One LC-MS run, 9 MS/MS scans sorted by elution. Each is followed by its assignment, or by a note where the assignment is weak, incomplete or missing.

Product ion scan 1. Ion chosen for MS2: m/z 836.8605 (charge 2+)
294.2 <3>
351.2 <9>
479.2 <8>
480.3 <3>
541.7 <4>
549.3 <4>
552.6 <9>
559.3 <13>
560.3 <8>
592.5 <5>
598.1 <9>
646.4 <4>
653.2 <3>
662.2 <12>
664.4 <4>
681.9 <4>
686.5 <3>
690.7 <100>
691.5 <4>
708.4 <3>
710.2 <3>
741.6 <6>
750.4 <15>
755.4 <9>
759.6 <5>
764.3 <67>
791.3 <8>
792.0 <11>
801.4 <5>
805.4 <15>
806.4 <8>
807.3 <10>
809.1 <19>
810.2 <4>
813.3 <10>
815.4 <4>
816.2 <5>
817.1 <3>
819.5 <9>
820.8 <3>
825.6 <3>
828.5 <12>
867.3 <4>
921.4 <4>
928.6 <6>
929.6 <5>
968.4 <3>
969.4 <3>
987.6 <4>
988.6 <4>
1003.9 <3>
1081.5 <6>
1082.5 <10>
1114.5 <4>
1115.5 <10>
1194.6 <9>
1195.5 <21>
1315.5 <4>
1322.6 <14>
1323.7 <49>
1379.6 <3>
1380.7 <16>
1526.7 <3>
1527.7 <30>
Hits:
#1 [TMT6plex]-EAESC[Carbamidomethyl]DC[Carbamidomethyl]LQGFQ, 90%
Interpreted peaks: y2 294.2, y3 351.2, y4 479.2, y4 M+1 480.3, b3 559.3, y5 592.5, b4 646.4, b5 806.4, y7 867.3, b6 921.4, b7 1081.5, y9 1114.5, b8 1194.6, b9 1322.6, b10 1379.6, b11 1526.7

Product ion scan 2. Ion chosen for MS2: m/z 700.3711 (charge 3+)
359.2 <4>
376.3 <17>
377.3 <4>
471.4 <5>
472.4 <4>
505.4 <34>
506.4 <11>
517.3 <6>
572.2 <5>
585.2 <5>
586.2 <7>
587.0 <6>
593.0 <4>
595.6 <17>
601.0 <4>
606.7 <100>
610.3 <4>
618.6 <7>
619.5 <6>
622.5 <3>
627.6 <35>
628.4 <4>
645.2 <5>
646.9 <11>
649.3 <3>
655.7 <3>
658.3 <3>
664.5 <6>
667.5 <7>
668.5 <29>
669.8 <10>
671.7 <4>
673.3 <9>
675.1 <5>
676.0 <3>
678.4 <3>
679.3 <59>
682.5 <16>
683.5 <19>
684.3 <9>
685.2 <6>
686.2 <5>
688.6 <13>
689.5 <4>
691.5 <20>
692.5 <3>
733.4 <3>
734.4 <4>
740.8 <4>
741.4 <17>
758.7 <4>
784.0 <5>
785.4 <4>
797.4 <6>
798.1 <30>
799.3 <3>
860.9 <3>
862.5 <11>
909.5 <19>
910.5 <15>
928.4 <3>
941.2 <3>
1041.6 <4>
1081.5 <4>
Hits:
#1 [TMT6plex]-LQPDPEPTEEDIEK[TMT6plex] as its M+1 isotope, 99%
Interpreted peaks: y1 376.3, y1 M+1 377.3, b2 471.4, y2 505.4, y2 M+1 506.4, y8^2+ 595.6, y3 618.6, b4 or b10^2+ 683.5, y4 733.4, y5 862.5, b6 909.5

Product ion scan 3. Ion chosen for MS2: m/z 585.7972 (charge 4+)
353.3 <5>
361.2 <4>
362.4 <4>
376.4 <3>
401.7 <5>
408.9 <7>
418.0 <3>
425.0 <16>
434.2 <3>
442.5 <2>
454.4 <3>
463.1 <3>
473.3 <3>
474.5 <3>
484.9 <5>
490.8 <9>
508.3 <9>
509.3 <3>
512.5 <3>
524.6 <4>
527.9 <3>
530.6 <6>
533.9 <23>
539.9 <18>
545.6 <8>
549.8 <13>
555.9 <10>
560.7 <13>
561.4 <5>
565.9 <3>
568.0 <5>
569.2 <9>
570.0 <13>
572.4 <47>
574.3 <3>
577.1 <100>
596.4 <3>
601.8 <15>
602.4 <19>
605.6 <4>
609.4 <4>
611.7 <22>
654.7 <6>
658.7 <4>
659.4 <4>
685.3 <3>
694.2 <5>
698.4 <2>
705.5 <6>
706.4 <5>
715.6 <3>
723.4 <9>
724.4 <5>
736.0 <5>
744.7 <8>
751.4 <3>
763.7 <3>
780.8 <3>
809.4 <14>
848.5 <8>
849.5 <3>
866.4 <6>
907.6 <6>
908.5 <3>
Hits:
#1 [TMT6plex]-DHIEDHLLPSTENTFWR as its M+1 isotope, 99%
Interpreted peaks: y2 361.2, y3 508.3, y3 M+1 509.3, b12^3+ 539.9, y9^2+ 569.2, b8^2+ 601.8, y4 609.4, b14^3+ 611.7, y5 723.4, b12^2+ 809.4

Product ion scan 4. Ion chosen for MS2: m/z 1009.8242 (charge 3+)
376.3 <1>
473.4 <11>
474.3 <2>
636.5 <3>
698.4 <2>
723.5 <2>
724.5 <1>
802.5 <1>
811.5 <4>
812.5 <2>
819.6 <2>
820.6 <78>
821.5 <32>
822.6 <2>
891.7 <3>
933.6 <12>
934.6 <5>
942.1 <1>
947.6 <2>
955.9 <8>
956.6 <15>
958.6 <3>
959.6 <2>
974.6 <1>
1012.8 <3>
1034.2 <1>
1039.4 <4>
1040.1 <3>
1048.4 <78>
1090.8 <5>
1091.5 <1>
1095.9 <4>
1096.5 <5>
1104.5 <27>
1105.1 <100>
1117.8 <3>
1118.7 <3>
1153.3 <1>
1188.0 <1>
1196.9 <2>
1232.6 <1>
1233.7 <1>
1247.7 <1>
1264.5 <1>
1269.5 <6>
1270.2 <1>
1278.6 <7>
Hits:
#1 [TMT6plex]-NC[Carbamidomethyl]GHIFC[Carbamidomethyl]NTC[Carbamidomethyl]SSNELALPSYPK[TMT6plex], 99%
Interpreted peaks: y2 473.4, y2 M+1 474.3, y3 636.5, b5 811.5, b5 M+1 812.5, y5 820.6, y5 M+1 821.5, b13^2+ 891.7, y6 933.6, y6 M+1 934.6, b6 958.6, b6 M+1 959.6, b15^2+ 1012.8, b16^2+ 1048.4, b17^2+ 1104.5, y8 1117.8, b7 1118.7, b19^2+ 1196.9

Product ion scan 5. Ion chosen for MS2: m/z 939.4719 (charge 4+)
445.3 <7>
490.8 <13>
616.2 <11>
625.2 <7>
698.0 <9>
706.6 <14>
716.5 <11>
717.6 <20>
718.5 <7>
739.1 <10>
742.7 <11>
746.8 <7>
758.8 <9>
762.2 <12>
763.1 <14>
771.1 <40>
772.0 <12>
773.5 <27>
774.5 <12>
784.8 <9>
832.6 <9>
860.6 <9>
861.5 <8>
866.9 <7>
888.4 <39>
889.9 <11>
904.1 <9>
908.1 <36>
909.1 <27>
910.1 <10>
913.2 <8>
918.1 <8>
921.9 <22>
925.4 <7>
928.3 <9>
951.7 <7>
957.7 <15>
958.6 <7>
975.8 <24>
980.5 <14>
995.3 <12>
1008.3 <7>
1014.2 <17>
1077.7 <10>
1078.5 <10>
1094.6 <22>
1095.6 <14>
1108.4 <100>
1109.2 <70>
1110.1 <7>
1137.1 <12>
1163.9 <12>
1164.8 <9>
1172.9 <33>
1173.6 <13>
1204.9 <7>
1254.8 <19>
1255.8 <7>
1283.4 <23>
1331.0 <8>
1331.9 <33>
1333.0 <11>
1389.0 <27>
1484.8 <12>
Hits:
#1 K[TMT6plex]C[Carbamidomethyl]FSIDNPGYEPEVVAVHPGGDTVAIGGVDGNVR, 70%
#2 [TMT6plex]-KC[Carbamidomethyl]FSIDNPGYEPEVVAVHPGGDTVAIGGVDGNVR, 20%
Interpreted peaks, assuming the first: y4 445.3, b6^2+ 490.8, b10^2+ 706.6, y7 716.5, y16^2+ 742.7, b11^2+ 771.1, y8 773.5, y8 M+1 774.5, y18^2+ 860.6, b22^3+ 866.9, y10 957.7, y10 M+1 958.6, b6 980.5, y21^2+ 995.3, b27^3+ 1014.2, b7-NH3 1077.7, b7 1094.6, b7 M+1 1095.6, y23^2+ 1108.4, b18^2+ 1137.1, y24^2+ 1172.9, b20-H2O^2+ 1204.9

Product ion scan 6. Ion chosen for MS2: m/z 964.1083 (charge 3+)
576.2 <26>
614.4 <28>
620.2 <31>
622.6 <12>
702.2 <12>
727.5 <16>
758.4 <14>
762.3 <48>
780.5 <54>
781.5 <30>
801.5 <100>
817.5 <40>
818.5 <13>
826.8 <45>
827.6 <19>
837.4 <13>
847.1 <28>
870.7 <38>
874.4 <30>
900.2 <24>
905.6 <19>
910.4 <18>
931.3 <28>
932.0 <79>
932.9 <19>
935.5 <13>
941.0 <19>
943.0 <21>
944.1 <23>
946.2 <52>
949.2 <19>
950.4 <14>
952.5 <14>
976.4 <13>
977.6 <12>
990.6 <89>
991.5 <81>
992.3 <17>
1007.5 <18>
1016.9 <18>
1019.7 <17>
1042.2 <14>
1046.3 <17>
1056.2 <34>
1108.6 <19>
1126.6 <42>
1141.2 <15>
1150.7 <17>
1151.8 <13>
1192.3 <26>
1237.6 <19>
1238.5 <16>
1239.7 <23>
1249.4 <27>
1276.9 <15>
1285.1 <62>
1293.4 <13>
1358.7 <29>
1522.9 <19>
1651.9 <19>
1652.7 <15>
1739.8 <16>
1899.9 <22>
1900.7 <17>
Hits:
#1 [TMT6plex]-LEAAGSFNSDDDAESC[Carbamidomethyl]PIC[Carbamidomethyl]LNAFR as its M+2 isotope, 75%
#2 [TMT6plex]-LEAAGSFN[Deamidated]SDDDAESC[Carbamidomethyl]PIC[Carbamidomethyl]LNAFR as its M+1 isotope, 15%
Interpreted peaks, assuming the first: b4 614.4, y5 620.2, b6 758.4, b13^2+ or y6-H2O 762.3, y6 780.5, y6 M+1 781.5, b14-H2O^2+ 817.5, b14^2+ 826.8, b7 905.6, y16^2+ 935.5, b16-H2O^2+ 941.0, y8 990.6, b8 1019.7, b18-H2O^2+ 1046.3, y9 1150.7, y9 M+1 1151.8, y10 1237.6, y10 M+1 1238.5, b21-H2O^2+ 1239.7, b13 1522.9, b14 1651.9, b14 M+1 1652.7

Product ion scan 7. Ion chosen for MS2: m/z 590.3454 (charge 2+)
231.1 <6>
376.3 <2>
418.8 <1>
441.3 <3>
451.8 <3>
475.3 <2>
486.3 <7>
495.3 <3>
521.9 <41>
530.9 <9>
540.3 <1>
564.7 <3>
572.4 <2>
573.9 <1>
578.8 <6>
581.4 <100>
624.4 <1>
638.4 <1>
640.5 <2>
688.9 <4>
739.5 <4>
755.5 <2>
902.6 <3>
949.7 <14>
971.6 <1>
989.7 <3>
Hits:
#1 [TMT6plex]-LVVVDFSAT, 99%
Interpreted peaks: y5 540.3, p-H2O^2+ 581.4, b4 640.5, b5 755.5, b6 902.6, b7-H2O 971.6, b7 989.7

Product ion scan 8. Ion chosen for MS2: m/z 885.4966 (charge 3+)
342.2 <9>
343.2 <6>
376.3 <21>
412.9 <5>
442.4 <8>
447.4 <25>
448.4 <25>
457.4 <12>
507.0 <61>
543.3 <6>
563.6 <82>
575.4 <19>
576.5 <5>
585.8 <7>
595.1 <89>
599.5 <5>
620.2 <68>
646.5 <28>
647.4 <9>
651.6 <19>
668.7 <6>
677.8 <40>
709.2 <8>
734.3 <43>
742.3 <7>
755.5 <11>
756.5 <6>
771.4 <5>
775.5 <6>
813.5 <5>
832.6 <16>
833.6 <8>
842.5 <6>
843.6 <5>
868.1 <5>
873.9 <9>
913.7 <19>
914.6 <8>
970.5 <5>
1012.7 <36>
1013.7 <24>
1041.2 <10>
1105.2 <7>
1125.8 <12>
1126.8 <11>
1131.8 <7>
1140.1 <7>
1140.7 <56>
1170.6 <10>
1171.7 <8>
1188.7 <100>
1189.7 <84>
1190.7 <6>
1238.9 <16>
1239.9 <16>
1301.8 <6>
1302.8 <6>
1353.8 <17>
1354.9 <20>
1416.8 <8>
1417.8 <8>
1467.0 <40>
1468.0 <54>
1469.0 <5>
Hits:
#1 [TMT6plex]-LVGQGASAVLLDLPN[Deamidated]SGGEAQAK[TMT6plex], 90%
Interpreted peaks: y1 376.3, b2 442.4, y2 447.4, b8^2+ 457.4, b9^2+ 507.0, b10^2+ 563.6, y3 575.4, y3 M+1 576.5, y10^2+ 595.1, a4 599.5, b11^2+ 620.2, y4 646.5, y4 M+1 647.4, y11^2+ 651.6, b12-H2O^2+ 668.7, b12^2+ 677.8, y12^2+ 709.2, b13^2+ 734.3, b6 755.5, y5 775.5, y6 832.6, y6 M+1 833.6, b7 842.5, b8 913.7, b8 M+1 914.6, b9 1012.7, b9 M+1 1013.7, b10 1125.8, b22^2+ 1140.1, y10-H2O 1170.6, y10 1188.7, y10 M+1 1189.7, b11 1238.9, y11 1301.8, y11 M+1 1302.8, b12 1353.8, y12 1416.8, y12 M+1 1417.8, b13 1467.0

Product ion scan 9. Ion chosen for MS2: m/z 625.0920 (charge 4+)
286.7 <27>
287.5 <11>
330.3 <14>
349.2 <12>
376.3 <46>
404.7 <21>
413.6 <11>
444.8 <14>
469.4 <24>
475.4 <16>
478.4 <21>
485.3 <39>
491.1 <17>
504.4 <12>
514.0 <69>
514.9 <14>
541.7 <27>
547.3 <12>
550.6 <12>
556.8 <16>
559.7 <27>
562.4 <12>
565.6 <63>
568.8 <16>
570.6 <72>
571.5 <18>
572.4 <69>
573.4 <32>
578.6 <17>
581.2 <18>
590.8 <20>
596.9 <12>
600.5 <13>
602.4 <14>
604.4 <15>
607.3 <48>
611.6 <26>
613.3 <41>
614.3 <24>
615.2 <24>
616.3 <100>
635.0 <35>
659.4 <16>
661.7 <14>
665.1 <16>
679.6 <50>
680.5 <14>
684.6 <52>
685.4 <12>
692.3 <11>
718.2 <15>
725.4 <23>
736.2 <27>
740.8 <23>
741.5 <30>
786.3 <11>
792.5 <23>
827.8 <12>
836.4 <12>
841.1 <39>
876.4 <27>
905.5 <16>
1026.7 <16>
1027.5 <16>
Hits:
#1 [TMT6plex]-QM[Oxidation]GYTEAIEVIQAASSPVK[TMT6plex] as its M+1 isotope, 98%
Interpreted peaks: a1 or y4^2+ 330.3, y1 376.3, y2 475.4, b3 562.4, y9^2+ 565.6, y3 572.4, y3 M+1 573.4, y10^2+ 615.2, b9^2+ 635.0, y4 659.4, y11^2+ 679.6, b10^2+ 684.6, b4 725.4, y12^2+ 736.2, b7 1026.7

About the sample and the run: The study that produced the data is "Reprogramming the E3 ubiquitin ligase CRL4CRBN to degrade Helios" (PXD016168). Sample source (organism): Homo sapiens. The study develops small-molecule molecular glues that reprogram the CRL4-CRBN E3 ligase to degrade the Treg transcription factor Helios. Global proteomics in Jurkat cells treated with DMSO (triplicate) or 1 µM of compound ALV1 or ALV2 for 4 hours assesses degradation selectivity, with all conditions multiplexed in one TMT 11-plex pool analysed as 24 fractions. The digesting enzyme was trypsin. Instrument used: Orbitrap Fusion Lumos. Fragmentation used: CID. Fragment m/z values are accurate only to about 0.5.